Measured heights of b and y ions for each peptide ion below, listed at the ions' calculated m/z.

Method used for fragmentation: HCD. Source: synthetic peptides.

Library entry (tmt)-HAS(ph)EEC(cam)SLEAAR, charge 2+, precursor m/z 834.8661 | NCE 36
175.1190	999	y1
246.1561	140	y2
317.1932	609	y3
367.2291	839	b1
438.2662	320	b2
446.2358	100	y4
559.3198	140	y5
646.3519	110	y6
806.3825	280	y7
935.4251	250	y8
1064.4677	150	y9

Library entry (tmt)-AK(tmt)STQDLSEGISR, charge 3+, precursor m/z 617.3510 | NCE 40
175.1190	390	y1
262.1510	80	y2
301.2073	120	b1
329.7362	70	b2++
373.2523	70	b3++
375.2350	20	y3
423.7761	100	b4++
432.2565	370	y4
487.8054	120	b5++
545.3188	999	b6++
561.2991	60	y5
601.8609	170	b7++
645.3769	160	b8++
648.3311	140	y6
658.4652	10	b2
709.8982	100	b9++
738.4089	190	b10++
761.4152	360	y7
775.4228	40	y12++
838.4670	70	b12++
876.4421	70	y8
1004.5007	30	y9
1089.6305	30	b6
1105.5483	40	y10
1192.5804	60	y11

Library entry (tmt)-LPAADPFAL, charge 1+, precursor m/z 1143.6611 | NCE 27
343.2543	230	b1
440.3070	10	b2
447.2602	80	y4
511.3441	60	b3
562.2871	10	y5
582.3813	100	b4
697.4082	999	b5
794.4610	10	b6
801.4141	280	y8
941.5294	50	b7
1012.5665	100	b8

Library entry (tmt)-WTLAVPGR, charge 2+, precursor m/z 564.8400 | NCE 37
175.1190	999	y1
232.1404	10	y2
329.1932	230	y3
416.2495	190	b1
428.2616	60	y4
499.2987	110	y5
517.2972	150	b2
612.3828	130	y6
630.3813	190	b3
701.4184	589	b4
713.4304	320	y7
800.4868	360	b5
954.5610	120	b7

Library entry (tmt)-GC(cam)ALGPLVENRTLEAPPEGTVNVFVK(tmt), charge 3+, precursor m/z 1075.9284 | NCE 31
376.2757	666	y1
622.4125	333	y3
631.3435	333	b4
708.4084	999	y11++
870.4692	999	b14++
905.9878	999	b15++
1050.5862	666	y17++
1067.5619	666	b18++
1126.6128	333	b9
1298.2208	333	y22++
1415.8096	666	y11

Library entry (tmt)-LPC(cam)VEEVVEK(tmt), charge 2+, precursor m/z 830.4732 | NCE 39
343.2543	999	b1
376.2757	509	y1
440.3070	30	b2
505.3183	320	y2
600.3377	90	b3
604.3867	340	y3
659.3497	80	y9++
699.4061	60	b4
703.4551	200	y4
828.4487	90	b5
832.4977	160	y5
957.4913	150	b6
961.5403	170	y6
1056.5597	110	b7
1060.6088	90	y7
1155.6282	60	b8
1220.6394	50	y8
1284.6707	40	b9
1317.6921	509	y9